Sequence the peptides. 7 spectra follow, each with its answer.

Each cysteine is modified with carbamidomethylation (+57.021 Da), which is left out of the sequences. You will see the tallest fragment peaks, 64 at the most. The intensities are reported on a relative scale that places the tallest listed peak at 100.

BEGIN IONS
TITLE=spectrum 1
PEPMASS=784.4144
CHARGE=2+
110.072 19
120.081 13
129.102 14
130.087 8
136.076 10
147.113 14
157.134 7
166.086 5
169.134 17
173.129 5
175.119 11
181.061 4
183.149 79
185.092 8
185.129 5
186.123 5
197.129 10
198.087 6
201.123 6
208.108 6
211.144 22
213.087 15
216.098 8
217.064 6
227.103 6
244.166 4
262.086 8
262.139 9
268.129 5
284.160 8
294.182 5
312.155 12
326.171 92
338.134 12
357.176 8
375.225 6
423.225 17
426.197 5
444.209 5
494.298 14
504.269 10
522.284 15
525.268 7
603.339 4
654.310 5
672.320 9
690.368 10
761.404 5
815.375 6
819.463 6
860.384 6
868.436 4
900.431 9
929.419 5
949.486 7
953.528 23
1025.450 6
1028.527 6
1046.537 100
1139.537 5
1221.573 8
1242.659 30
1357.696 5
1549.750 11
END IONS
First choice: PIDPVPSTASVELDK
Conf.: 99%
Other possibilities: -
Mass error: +0.1 ppm
Backbone bonds with an ion: 12 of 14
Order not shown by the fragments: P1-I2, S7-T8
Peak labels:
129.10 y1-H2O
130.09 y1-NH3
147.11 y1
169.13 int(PV-CO)
183.15 a2
185.09 int(PS)
197.13 int(PV)
211.14 b2
213.09 int(DP)
262.14 y2
284.16 int(VPS)
294.18 int(PVP)
312.16 int(DPV)
326.17 b3
357.18 int(PSTA)
375.23 y3
423.23 b4
444.21 int(PSTAS)
504.27 y4
603.34 y5
690.37 y6
761.40 y7
949.49 y9
1028.53 y10-H2O
1046.54 y10
1242.66 y12
1357.70 y13

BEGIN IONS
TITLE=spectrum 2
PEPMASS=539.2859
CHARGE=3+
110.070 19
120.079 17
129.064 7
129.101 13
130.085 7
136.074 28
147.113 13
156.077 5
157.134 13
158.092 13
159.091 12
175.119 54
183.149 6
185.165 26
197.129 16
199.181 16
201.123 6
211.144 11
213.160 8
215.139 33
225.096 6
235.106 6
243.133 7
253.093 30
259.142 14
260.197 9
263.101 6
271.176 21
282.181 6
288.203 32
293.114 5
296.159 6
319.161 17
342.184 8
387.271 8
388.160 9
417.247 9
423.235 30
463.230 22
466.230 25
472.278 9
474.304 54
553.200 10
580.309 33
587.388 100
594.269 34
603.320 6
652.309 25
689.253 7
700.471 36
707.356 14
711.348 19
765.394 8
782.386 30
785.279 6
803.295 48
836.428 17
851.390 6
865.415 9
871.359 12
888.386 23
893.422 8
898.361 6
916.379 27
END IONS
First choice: YSHN[Deamidated]GENIIISVLR
Conf.: 90%
Other possibilities: -
Mass error: -0.4 ppm
Backbone bonds with an ion: 9 of 13
Order not shown by the fragments: Y1-H3, N4-E6
Peak labels:
110.07 imm H
136.07 imm Y
158.09 y1-NH3
175.12 y1
185.17 int(VL-CO)
201.12 int(IS)
213.16 int(VL)
225.10 int(SH)
253.09 int(HN[Deamidated])
271.18 y2-NH3
288.20 y2
387.27 y3
388.16 b3
474.30 y4
587.39 y5
689.25 b6
700.47 y6
785.28 b7-H2O
803.30 b7
888.39 a8
898.36 b8-H2O
916.38 b8

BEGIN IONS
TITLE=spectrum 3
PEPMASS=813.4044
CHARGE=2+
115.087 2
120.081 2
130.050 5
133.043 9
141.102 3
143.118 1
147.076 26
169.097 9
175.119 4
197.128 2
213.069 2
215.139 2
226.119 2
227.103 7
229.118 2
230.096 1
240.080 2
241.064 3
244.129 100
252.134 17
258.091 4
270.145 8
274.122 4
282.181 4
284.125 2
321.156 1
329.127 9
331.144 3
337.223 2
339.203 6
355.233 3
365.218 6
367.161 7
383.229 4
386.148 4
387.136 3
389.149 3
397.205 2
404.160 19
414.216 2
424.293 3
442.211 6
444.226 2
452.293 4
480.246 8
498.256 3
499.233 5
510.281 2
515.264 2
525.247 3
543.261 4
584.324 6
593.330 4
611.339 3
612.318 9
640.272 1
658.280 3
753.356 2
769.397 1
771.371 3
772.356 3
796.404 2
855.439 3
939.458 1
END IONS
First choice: IDPATICPALGICPQ
Conf.: 99%
Other possibilities: -
Mass error: -0.6 ppm
Backbone bonds with an ion: 9 of 14
Order not shown by the fragments: I1-D2, P3-A4, P8-A9, L10-I12
Peak labels:
130.05 y1-NH3
133.04 imm C(cam)
141.10 int(PA-CO)
147.08 y1
169.10 int(PA)
197.13 int(TI-H2O)
215.14 int(TI)
226.12 y2-H2O
227.10 y2-NH3
229.12 b2
230.10 int(CP-CO)
244.13 y2
252.13 int(PAT-H2O)
258.09 int(CP)
270.15 int(PAT)
274.12 int(IC)
282.18 int(PAL)
284.13 int(DPA)
329.13 int(CPA)
331.14 int(GIC)
339.20 int(PALG)
355.23 int(ALGI)
383.23 int(PATI)
386.15 y3-H2O
387.14 y3-NH3
397.21 b4
404.16 y3
442.21 int(ICPA)
444.23 int(LGIC)
480.25 b5-H2O
498.26 b5
499.23 y4-H2O
543.26 int(PATIC)
593.33 b6-H2O
611.34 b6
612.32 int(PALGIC)
753.36 b7-H2O
771.37 b7
855.44 y8
939.46 b9

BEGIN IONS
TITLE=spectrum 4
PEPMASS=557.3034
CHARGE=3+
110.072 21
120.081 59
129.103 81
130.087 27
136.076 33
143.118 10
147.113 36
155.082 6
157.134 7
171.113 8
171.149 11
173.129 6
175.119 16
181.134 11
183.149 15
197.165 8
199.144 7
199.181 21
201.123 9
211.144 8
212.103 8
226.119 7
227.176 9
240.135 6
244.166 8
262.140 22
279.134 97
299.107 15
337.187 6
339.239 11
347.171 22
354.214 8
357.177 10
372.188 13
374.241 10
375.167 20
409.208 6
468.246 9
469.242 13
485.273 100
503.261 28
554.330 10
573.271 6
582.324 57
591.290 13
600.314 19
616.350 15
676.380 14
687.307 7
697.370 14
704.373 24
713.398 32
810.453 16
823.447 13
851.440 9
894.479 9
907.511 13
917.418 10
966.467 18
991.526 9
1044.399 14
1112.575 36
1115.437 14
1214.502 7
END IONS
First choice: KQDLPPPGGYKPIPY
Conf.: 90%
Other possibilities: -
Mass error: +0.5 ppm
Backbone bonds with an ion: 6 of 14
Order not shown by the fragments: K1-D3, G8-I13, P14-Y15
Peak labels:
120.08 b2-H2O²⁺
136.08 imm Y
212.10 int(PGG)
240.14 b2-NH3
279.13 y2
339.24 int(KPI)
357.18 int(QDL)
372.19 b3
375.17 int(PGGY)
468.25 b4-NH3
485.27 b4
503.26 int(PGGYK)
554.33 a5
582.32 b5
600.31 int(PPGGYK)
894.48 y8
991.53 y9

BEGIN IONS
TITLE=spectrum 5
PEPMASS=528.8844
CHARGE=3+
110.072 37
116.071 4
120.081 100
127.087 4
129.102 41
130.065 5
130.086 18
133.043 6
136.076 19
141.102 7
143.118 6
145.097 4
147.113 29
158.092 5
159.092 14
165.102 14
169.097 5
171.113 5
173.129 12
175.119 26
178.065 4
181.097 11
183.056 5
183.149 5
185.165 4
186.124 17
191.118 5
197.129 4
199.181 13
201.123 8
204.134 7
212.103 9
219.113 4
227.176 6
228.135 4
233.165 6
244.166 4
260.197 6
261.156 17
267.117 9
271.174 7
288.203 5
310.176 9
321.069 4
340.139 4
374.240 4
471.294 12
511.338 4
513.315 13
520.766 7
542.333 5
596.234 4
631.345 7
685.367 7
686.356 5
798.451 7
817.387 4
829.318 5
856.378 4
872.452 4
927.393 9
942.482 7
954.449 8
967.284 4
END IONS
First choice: FCCYHCDAPLGGK
Conf.: 99%
Other possibilities: -
Mass error: -0.4 ppm
Backbone bonds with an ion: 8 of 12
Order not shown by the fragments: F1-Y4, C6-D7
Peak labels:
110.07 imm H
120.08 imm F
129.10 y1-H2O
130.09 y1-NH3
133.04 imm C(cam)
136.08 imm Y
147.11 y1
186.12 y2-H2O
204.13 y2
228.14 int(LGG)
261.16 y3
374.24 y4
471.29 y5
542.33 y6
817.39 y8
954.45 y9

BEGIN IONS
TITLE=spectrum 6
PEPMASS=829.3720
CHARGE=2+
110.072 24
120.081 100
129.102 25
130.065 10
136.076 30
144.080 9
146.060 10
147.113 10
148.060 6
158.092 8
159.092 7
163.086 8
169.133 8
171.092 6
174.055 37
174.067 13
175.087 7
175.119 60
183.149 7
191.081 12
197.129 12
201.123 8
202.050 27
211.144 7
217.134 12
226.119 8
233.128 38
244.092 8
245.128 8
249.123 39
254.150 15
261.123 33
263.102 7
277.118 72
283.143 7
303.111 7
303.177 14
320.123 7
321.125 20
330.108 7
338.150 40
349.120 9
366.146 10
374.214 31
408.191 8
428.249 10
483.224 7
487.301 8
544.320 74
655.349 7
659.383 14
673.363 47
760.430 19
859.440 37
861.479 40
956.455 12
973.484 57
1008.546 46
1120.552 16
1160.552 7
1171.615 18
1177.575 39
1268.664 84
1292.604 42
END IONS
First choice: W[Dioxidation]FDGFNWEGLAQR
Conf.: 90%
Other possibilities: -
Mass error: -1.6 ppm
Backbone bonds with an ion: 11 of 12
Order not shown by the fragments: W1-F2
Peak labels:
120.08 imm F
158.09 y1-NH3
159.09 imm W
175.12 y1
191.08 a1
263.10 int(FD)
303.18 y2
320.12 int(FDG)
338.15 a2
366.15 b2
374.21 y3
487.30 y4
544.32 y5
655.35 y6-H2O
673.36 y6
859.44 y7
956.46 y8-NH3
973.48 y8
1120.55 y9
1160.55 y10-NH3
1177.58 y10
1292.60 y11

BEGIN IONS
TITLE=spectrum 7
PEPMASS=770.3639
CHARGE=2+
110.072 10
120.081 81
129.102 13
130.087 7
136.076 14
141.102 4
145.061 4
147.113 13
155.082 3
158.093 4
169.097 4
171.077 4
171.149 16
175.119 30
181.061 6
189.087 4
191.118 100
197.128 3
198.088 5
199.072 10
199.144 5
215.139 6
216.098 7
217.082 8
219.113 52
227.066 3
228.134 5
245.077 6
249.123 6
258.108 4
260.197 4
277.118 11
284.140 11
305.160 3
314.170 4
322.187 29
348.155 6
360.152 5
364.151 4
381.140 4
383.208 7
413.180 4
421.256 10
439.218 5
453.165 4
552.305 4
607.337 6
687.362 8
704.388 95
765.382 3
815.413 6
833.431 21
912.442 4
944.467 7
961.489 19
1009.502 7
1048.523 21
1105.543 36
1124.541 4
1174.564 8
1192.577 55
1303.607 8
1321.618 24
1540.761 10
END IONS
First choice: AFESGSQEPWVFR
Conf.: 99%
Other possibilities: -
Mass error: -1.4 ppm
Backbone bonds with an ion: 11 of 12
Order not shown by the fragments: A1-F2
Peak labels:
120.08 imm F
145.06 int(SG)
158.09 y1-NH3
175.12 y1
189.09 int(ES-CO)
191.12 a2
198.09 int(SQ-H2O)
199.07 int(ES-H2O)
216.10 int(SQ)
217.08 int(ES)
219.11 b2
249.12 int(FE-CO)
258.11 int(QE)
277.12 int(FE)
284.14 int(PW)
305.16 y2-NH3
322.19 y2
348.16 b3
360.15 int(SGSQ)
364.15 int(FES)
383.21 int(PWV)
413.18 int(EPW)
421.26 y3
607.34 y4
687.36 y5-NH3
704.39 y5
815.41 y6-H2O
833.43 y6
944.47 y7-NH3
961.49 y7
1048.52 y8
1105.54 y9
1174.56 y10-H2O
1192.58 y10
1303.61 y11-H2O
1321.62 y11

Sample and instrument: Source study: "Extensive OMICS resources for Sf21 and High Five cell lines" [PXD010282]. Species listed for the study: Spodoptera frugiperda and Trichoplusia ni. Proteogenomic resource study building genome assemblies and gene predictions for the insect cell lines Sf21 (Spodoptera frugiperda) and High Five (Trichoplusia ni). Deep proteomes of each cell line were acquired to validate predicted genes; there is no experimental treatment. Digestion enzyme: trypsin. Fragment m/z values are singly charged equivalents where a charge could be assigned, and as recorded otherwise.